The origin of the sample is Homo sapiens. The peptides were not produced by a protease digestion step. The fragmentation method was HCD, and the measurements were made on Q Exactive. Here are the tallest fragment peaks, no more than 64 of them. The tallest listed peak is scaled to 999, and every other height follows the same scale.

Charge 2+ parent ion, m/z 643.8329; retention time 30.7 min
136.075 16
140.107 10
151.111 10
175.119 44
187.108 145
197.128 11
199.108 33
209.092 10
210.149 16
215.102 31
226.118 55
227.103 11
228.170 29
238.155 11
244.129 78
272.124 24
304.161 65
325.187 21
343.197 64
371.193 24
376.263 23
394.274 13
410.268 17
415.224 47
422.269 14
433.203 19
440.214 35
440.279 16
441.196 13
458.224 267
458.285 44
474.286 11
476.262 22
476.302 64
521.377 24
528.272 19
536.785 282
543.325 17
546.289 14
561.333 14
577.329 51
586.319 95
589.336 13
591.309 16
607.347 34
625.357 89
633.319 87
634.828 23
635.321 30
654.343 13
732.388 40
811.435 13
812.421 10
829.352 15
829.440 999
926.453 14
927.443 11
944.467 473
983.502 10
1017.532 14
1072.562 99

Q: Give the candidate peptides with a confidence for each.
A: DVKDPVSIEER (confidence 99%)

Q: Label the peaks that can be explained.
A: y7 (829.440), y8 (944.467), y9²⁺ (536.785), b4 (458.224), a2 (187.108), y9 (1072.562), y10²⁺ (586.319), y5 (633.319), int KD (244.129), y2 (304.161), b3 (343.197), y7²⁺ (415.224), y1 (175.119), y6 (732.388), b4-H2O (440.214), b2 (215.102), precursor-NH3²⁺ (635.321), int VK (228.170), b7²⁺ (371.193), precursor-H2O²⁺ (634.828), b3-H2O (325.187), y4-H2O (528.272), y3 (433.203), y4 (546.289), y8-H2O (926.453), b4-NH3 (441.196), b6 (654.343), y7-H2O (811.435), int PV (197.128), y8-NH3 (927.443), y7-NH3 (812.421), b9 (983.502)

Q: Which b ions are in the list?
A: b2, b3, b4, b6, b7 and b9.

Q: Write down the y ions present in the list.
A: y1, y2, y3, y4, y5, y6, y7, y8, y9 and y10.